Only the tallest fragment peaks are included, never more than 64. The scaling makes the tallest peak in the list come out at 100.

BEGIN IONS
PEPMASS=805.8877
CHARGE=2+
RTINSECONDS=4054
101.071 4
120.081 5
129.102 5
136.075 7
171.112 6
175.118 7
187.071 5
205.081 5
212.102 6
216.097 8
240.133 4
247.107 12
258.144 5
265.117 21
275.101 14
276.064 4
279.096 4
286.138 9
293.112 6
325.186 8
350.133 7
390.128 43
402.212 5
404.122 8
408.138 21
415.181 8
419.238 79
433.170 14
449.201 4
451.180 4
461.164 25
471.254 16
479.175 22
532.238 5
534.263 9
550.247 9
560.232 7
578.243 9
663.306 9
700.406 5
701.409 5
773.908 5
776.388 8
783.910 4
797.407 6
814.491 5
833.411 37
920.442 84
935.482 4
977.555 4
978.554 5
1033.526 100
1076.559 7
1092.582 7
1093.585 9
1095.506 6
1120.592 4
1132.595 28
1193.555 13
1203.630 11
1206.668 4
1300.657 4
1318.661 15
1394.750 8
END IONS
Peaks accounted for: 1033.526 y9; 920.442 y8; 419.238 y3; 390.128 b3-H2O; 833.411 y7; 1132.595 y10; 461.164 b4-H2O; 479.175 b4; 265.117 a2; 408.138 b3; 1318.661 y12; 275.101 b2-H2O; 1203.630 y11; 578.243 b5; 663.306 y5; 534.263 y4; 286.138 DAV internal; 550.247 a5; 776.388 y6; 415.181 GIED internal; 175.118 y1; 560.232 b5-H2O; 350.133 YDA internal; 136.075 Y immonium; 171.112 AV internal; 293.112 b2; 187.071 DA internal; 402.212 y3-NH3; 120.081 F immonium; 258.144 ISG internal; 279.096 YD internal; 240.133 ISG-H2O internal; 449.201 YDAV internal; 1300.657 y12-H2O; 451.180 a4
First choice: EYDAVISGIEDPFR
ID confidence: confident
Next best: none
Mass error: -1.0 ppm
Matched intensity: 77%
Bonds covered: 11 of 13
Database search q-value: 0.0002
Termini: one end was not made by the enzyme

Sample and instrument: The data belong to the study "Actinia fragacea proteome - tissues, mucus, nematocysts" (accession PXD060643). The sample was sourced from Actinia fragacea. Recorded for this sample: extract: SDT buffer protein extract, trypsin digest. Cleaved with trypsin. Spectra were acquired on Q Exactive HF.